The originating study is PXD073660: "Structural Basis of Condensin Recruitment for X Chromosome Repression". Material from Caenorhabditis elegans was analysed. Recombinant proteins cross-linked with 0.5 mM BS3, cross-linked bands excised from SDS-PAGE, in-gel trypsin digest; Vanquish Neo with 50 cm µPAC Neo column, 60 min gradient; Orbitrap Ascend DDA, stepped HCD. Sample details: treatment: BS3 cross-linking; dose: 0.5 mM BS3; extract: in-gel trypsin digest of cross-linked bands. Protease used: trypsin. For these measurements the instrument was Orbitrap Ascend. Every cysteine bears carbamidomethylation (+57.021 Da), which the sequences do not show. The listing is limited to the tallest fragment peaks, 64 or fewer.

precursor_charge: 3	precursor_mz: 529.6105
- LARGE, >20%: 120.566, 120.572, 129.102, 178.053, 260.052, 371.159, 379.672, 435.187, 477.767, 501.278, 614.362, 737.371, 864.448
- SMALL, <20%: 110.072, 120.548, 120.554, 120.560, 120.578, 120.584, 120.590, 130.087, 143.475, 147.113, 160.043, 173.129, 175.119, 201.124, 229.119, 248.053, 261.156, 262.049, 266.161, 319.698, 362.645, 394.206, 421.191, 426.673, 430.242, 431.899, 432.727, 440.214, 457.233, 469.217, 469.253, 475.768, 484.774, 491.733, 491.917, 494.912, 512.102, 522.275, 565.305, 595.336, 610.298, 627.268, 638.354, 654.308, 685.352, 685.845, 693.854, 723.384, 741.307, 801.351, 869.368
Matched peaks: none
Leading candidate: unidentified